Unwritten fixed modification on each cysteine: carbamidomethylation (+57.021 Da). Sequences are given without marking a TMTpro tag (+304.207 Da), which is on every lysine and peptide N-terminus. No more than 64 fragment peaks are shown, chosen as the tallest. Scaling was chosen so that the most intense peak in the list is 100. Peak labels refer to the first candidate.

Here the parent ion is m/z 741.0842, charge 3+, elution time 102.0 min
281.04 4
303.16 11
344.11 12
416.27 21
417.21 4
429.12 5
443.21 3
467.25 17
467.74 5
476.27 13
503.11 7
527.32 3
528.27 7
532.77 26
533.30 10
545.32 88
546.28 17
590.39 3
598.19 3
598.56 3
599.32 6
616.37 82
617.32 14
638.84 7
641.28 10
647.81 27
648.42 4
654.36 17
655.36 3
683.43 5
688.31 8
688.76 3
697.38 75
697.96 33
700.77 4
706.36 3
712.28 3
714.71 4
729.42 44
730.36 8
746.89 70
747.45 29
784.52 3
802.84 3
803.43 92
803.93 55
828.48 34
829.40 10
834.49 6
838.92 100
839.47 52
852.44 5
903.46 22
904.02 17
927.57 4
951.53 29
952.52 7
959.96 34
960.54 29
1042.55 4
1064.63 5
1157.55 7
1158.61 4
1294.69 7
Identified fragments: 303.16 [y_2] | 416.27 [y_3] | 417.21 [y_3 13C] | 476.27 [b_6(2+)] | 527.32 [y_4-H2O] | 528.27 [y_4-NH3] | 532.77 [b_7(2+)] | 545.32 [y_4] | 546.28 [y_4 13C] | 590.39 [b_8(2+)] | 599.32 [y_5-NH3] | 616.37 [y_5] | 617.32 [y_5 13C] | 638.84 [b_9-H2O(2+)] | 647.81 [b_9(2+)] | 654.36 [b_3] | 655.36 [b_3 13C] | 697.38 [b_10(2+)] | 729.42 [y_6] | 730.36 [y_6 13C] | 746.89 [b_11(2+)] | 784.52 [y_14(2+)] | 803.43 [b_12(2+)] | 828.48 [y_7] | 829.40 [y_7 13C] | 834.49 [b_5-H2O] | 838.92 [b_13(2+)] | 852.44 [b_5] | 903.46 [b_14(2+)] | 927.57 [y_8] | 951.53 [b_6] | 952.52 [b_6 13C] | 959.96 [b_15(2+)] | 1042.55 [y_9] | 1064.63 [b_7] | 1157.55 [y_10] | 1158.61 [y_10 13C] | 1294.69 [b_9]
Sequence: FTTPTVIDDVVLAEIQR - very high
Chemical formula: C94[13C]7H166N22[15N]2O31 | Precursor error: -0.8 ppm | Explained intensity: 74% | Backbone bonds with an ion: 12 of 16 | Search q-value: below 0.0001 | Protein match: Acetate kinase (ackA, A0A291QG80) | Position in protein: 102-118 | Protein's organism: Streptomyces formicae

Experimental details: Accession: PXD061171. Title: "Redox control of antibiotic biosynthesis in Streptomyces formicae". The sample analysed here came from Streptomyces formicae. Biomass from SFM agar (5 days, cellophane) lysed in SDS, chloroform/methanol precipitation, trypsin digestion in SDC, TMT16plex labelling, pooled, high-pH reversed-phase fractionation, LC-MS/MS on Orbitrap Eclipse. Recorded for this sample: material: whole-cell biomass; medium: SFM agar; time: 5 days growth. Cleaved with trypsin. Instrument: Orbitrap Eclipse; fragmentation: CID. Fragment tolerance: 0.5 m/z.